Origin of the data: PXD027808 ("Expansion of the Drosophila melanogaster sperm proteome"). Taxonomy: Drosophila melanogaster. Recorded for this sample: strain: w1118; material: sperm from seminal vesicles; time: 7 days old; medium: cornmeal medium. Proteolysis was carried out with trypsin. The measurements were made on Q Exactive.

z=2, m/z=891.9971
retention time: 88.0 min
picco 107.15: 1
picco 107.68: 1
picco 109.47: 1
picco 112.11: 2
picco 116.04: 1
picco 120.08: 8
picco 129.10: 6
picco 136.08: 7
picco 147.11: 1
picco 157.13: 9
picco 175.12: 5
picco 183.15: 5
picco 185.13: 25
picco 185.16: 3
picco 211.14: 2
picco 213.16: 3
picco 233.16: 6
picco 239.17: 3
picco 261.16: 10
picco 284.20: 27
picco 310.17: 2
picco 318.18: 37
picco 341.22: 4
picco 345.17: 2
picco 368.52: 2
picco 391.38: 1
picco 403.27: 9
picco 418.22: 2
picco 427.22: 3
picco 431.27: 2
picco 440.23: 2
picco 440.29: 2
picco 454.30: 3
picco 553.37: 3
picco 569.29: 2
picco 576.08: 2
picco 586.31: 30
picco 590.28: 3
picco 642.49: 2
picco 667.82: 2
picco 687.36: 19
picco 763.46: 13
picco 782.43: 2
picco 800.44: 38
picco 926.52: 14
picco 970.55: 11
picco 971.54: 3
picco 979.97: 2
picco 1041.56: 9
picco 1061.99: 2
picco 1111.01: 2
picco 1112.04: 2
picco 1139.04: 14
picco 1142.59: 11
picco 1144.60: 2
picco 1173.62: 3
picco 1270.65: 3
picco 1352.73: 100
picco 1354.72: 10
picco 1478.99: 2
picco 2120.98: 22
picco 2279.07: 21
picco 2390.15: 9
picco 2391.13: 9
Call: LFGLPITDYPLLHQR
Chance of being right: 99%
Next best: none
Modified residues: none
Calculated mass: 1781.9828 Da
Precursor mass error: -1.8 ppm
Share of listed intensity explained: 42%
Bond coverage: 9 of 14
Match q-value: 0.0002
From protein: Male fertility factor kl3 (kl-3, A8Y5B7)
Position in protein: 1363-1377
Species: Drosophila melanogaster
Precursor neutral mass: 1781.980 Da
Order taken from the database: L1-F2, P5-I6, P10-L12, H13-Q14
Fragment annotation: y1 +R = 175.12 | y3 +HQ = 440.23 | y6 +PLL = 763.46 | y7 +Y = 926.52 | y8 +D = 1041.56 | y9 +T = 1142.59 | y11 +PI = 1352.73 | b2 +LF = 261.16 | b3 +G = 318.18 | b4 +L = 431.27 | a2 = 233.16 | a4 = 403.27 | int(PITD) = 427.22 | immonium F = 120.08 | immonium Y = 136.08
Probably mixed in: ALVIGVYADEEDKNDAGILTPAGWR (3+), giving b2 = 185.13 | b3 = 284.20 | y3 = 418.22 | b5 = 454.30 | b6 = 553.37 | y5 = 586.31 | y6 = 687.36 | y7 = 800.44 | y9 = 970.55 | y12 = 1270.65 | y19 = 2120.98 | y22 = 2390.15